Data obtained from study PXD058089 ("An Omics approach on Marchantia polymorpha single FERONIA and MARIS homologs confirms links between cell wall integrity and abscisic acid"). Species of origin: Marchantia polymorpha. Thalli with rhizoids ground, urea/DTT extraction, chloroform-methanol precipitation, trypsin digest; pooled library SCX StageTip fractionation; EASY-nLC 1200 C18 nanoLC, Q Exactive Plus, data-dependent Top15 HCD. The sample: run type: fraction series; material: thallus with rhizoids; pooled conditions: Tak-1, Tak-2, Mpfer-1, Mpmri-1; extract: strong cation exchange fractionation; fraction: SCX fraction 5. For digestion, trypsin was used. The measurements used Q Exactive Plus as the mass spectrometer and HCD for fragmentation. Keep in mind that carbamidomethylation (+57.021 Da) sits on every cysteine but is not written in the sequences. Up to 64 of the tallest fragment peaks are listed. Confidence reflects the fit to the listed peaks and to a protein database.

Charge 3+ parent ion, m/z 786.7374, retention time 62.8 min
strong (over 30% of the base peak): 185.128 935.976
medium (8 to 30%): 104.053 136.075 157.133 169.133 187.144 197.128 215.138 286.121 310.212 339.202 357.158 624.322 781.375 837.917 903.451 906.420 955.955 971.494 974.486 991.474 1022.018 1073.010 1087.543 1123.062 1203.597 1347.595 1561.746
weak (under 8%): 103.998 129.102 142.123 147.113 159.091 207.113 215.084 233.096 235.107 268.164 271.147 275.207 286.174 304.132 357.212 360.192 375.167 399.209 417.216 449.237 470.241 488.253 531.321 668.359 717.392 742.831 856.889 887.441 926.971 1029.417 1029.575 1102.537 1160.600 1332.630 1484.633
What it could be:
  IAMTAPVITQETQAGEADQQKK, 0.99
Mods: none
Elemental formula: C99H168N28O36S
Calculated monoisotopic mass: 2357.1897 Da
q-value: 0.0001
Peak labels: y17(2+) = 935.976; b2 = 185.128; y18(2+) = 971.494; y19(2+) = 1022.018; a2 = 157.133; internal PV = 197.128; y15(2+) = 837.917; imm(M) = 104.053; y20(2+) = 1087.543; y14 = 1561.746; y14(2+) = 781.375; internal AMT-18 = 286.121; y8 = 903.451; y9 = 974.486; internal IT-28 = 187.144; y11 = 1203.597; internal IT = 215.138; internal PV-28 = 169.133; y21(2+) = 1123.062; internal PVI = 310.212; y12 = 1332.630; y17-18(2+) = 926.971; internal AMTA = 375.167; internal APV = 268.164; internal AMT = 304.132; y6 = 717.392; y4 = 531.321; b4 = 417.216; internal MT-18 = 215.084; internal MT = 233.096; b5-18 = 470.241; y10 = 1102.537; b5 = 488.253; y1 = 147.113; y1-18 = 129.102; b4-18 = 399.209; y16(2+) = 887.441; y2 = 275.207; internal PVITQE = 668.359